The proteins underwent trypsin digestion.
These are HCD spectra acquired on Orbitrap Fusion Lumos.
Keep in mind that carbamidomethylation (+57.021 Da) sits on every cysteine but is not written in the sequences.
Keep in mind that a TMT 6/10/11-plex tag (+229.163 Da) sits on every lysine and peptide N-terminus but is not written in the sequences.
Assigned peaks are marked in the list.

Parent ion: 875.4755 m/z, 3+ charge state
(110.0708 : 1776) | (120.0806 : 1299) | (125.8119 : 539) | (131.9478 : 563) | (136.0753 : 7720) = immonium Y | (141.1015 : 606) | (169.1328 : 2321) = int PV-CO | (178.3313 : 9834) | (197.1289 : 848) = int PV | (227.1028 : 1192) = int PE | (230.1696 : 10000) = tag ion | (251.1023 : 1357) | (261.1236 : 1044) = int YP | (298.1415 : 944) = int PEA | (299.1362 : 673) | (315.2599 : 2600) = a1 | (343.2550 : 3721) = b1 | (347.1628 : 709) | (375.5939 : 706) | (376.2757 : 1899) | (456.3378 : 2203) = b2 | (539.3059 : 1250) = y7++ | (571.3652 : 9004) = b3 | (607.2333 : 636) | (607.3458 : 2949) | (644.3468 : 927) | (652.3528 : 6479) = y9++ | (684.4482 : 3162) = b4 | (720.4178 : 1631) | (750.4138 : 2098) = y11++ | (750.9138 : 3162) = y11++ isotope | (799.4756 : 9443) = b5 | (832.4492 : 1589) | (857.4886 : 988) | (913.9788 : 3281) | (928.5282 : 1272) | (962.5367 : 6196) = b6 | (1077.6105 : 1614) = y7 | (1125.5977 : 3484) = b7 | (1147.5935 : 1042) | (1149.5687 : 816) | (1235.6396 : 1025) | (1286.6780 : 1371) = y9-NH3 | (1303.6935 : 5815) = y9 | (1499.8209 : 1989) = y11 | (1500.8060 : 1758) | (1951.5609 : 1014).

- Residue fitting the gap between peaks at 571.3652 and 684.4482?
  Between the peaks lies a gap of 113.0830, matching leucine or isoleucine (L/I), for which the residue mass is 113.0841.

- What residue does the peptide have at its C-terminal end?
  That is arginine (R).

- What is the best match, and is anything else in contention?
  IIDIN(+0.98)YYPVPEACLSNKR
Conf.: 99%

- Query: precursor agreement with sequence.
  By calculation the m/z is 875.4768, which means an error of -1.5 ppm.